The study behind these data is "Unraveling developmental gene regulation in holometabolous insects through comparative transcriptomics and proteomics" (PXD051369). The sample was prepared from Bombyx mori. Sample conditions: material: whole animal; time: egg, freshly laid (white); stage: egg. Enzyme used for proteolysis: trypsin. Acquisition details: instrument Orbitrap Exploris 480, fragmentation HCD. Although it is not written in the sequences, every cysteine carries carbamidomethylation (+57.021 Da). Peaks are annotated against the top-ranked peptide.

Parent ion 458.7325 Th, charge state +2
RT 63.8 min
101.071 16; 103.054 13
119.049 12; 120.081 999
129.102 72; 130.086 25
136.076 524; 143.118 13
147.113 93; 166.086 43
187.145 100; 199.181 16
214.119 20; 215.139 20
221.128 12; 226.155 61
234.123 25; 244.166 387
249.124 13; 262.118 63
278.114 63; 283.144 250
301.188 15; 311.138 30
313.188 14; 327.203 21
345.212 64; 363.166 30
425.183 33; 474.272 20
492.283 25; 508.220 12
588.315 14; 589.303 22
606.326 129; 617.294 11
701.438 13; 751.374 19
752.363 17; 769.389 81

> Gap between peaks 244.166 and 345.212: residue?
Subtraction gives 101.046, which matches the residue mass of threonine (T) (101.048).

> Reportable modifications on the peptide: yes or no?
The answer is no.

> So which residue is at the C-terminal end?
Lysine, i.e. K.

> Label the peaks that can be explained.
{"Imm-F": 120.08, "y1-H2O": 129.10, "y1-NH3": 130.09, "Imm-Y": 136.08, "y1": 147.11, "internal-FT-CO": 221.13, "y2-H2O": 226.16, "internal-NF-CO": 234.12, "y2": 244.17, "internal-FT": 249.12, "internal-NF": 262.12, "internal-YN": 278.11, "a2": 283.14, "b2": 311.14, "y3-H2O": 327.20, "y3": 345.21, "internal-NFT": 363.17, "b3": 425.18, "y4-H2O": 474.27, "y4": 492.28, "y5-H2O": 588.32, "y5-NH3": 589.30, "y5": 606.33, "y6-H2O": 751.37, "y6-NH3": 752.36, "y6": 769.39}

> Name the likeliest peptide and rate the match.
FYNFTPK (0.99)

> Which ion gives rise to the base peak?
Assignment for m/z 120.081: Imm-F, i.e. the immonium ion of phenylalanine.

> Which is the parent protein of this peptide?
MOSC domain-containing protein (692954, A0A8R2RB64), residues 193 to 199.

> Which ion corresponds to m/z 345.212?
Ion: y3. m/z: 345.212. Corresponds to the last 3 residues (TPK), charge 1+.

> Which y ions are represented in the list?
y1, y2, y3, y4, y5 and y6.